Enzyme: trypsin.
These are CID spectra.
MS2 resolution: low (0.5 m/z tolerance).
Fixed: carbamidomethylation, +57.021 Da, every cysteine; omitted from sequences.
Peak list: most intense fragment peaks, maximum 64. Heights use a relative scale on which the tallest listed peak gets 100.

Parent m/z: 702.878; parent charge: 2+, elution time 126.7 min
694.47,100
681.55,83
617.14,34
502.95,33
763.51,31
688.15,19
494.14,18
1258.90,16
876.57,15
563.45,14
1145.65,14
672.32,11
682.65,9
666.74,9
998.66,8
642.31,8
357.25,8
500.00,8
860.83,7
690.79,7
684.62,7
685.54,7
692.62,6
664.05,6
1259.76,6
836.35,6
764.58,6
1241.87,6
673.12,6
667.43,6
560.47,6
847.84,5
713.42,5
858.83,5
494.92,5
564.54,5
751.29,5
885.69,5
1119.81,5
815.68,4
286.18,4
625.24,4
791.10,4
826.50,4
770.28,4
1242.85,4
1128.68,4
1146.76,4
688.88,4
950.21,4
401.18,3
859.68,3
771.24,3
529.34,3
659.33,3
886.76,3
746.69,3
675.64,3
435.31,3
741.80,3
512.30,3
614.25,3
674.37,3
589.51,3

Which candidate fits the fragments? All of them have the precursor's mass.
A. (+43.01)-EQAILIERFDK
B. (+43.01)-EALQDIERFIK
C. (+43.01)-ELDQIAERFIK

C, sequence (+43.01)-ELDQIAERFIK. Matched b and y ions per candidate: 3 for A, 9 for B and 17 for C.

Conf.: very likely
Ion assignments: 617.14 is y10^2, 502.95 is y8^2, 763.51 is y6, 494.14 is y8-H2O^2, 1258.90 is b10, 876.57 is y7, 563.45 is y4, 1145.65 is b9, 998.66 is b8, 642.31 is b5, 692.62 is y5, 1259.76 is b10+i, 764.58 is y6+i, 560.47 is y9^2, 713.42 is b6, 564.54 is y4+i, 1119.81 is y9, 286.18 is b2, 1128.68 is b9-NH3, 1146.76 is b9+i, 401.18 is b3, 529.34 is b4, 512.30 is b4-NH3